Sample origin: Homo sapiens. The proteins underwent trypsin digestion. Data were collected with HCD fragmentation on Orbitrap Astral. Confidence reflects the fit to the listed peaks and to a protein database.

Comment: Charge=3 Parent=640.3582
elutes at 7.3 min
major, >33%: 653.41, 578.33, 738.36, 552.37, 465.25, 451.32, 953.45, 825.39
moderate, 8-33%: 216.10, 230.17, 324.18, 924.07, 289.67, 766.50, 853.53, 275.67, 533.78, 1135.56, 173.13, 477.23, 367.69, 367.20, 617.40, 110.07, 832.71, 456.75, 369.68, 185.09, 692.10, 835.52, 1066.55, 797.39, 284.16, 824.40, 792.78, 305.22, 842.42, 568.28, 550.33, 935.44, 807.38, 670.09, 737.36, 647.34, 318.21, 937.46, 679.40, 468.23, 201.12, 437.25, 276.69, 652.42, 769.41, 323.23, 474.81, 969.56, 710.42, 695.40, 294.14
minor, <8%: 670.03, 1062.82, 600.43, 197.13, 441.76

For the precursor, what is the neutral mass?
Subtract 1.00728 from the m/z and multiply the result by 3: 1918.053 Da.

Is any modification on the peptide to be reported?
Yes. Reportable: a TMTpro tag on the N-terminus, carbamidomethylation on C1, carbamidomethylation on C3 and a TMTpro tag on K11.

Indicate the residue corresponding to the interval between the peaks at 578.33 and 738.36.
That is a gap of 160.03, so it matches cysteine (C) with carbamidomethylation (residue mass 160.03).

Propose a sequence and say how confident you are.
[TMTpro]-C[Carbamidomethyl]IC[Carbamidomethyl]SQLSLTTK[TMTpro] [0.99]

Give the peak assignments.
173.13 -> int. LS-CO, 201.12 -> int. LS, 216.10 -> int. SQ, 276.69 -> y2++, 305.22 -> whole tag, 318.21 -> y3-H2O++, 437.25 -> a1, 451.32 -> y1, 465.25 -> b1, 474.81 -> y6-H2O++, 550.33 -> a2, 552.37 -> y2, 578.33 -> b2, 653.41 -> y3, 738.36 -> b3, 766.50 -> y4, 807.38 -> b4-H2O, 825.39 -> b4, 835.52 -> y5-H2O, 853.53 -> y5, 935.44 -> b5-H2O, 953.45 -> b5, 1135.56 -> b7-H2O

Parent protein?
Secernin-1 (SCRN1, Q12765), residues 186 to 196.

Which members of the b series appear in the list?
b1, b2, b3, b4 and b5.